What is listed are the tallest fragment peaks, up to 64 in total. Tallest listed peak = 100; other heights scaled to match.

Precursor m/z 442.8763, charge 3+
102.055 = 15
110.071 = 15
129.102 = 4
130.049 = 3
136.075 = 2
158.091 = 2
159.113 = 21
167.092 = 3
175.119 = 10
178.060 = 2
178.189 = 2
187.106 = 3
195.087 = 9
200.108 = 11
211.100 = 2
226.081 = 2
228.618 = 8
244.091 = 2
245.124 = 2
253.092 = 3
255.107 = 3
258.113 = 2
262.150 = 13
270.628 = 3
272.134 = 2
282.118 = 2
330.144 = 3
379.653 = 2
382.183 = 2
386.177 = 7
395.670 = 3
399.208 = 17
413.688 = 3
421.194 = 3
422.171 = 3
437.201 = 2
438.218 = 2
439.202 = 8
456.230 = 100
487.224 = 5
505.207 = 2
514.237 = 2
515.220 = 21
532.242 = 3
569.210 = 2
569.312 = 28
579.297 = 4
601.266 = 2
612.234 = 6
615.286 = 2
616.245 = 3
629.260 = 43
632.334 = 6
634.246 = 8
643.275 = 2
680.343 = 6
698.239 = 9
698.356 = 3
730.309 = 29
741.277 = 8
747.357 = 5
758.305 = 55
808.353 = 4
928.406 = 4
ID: DRNENEIGHSR (confidence 99%)
Molecular formula: C51H83N21O21
Calculated monoisotopic mass: 1325.6072 Da
Intensity explained: 81%
Bonds covered: 9 of 10
Neutral mass: 1325.607 Da
Labelled peaks: imm. E at 102.055 | imm. H at 110.071 | y1-NH3 at 158.091 | int. GH-CO at 167.092 | y1 at 175.119 | int. GH at 195.087 | y3 2+ at 200.108 | int. NE-H2O at 226.081 | y4 2+ at 228.618 | int. NE at 244.091 | y2-NH3 at 245.124 | b2-NH3 at 255.107 | b4 2+ at 258.113 | y2 at 262.150 | b2 at 272.134 | int. GHS at 282.118 | b6 2+ at 379.653 | y3-NH3 at 382.183 | b3 at 386.177 | y3 at 399.208 | precursor-NH3 3+ at 437.201 | y4-H2O at 438.218 | y4-NH3 at 439.202 | y4 at 456.230 | a4 at 487.224 | int. RNEN at 514.237 | b4 at 515.220 | y5 at 569.312 | a5 at 601.266 | b5-NH3 at 612.234 | b5 at 629.260 | y6-H2O at 680.343 | y6 at 698.356 | a6 at 730.309 | b6-NH3 at 741.277 | b6 at 758.305 | b8 at 928.406

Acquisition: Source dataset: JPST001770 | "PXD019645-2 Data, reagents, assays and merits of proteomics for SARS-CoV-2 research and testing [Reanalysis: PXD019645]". Cleavage enzyme: trypsin. Measurements were performed with Orbitrap Fusion Lumos as the instrument.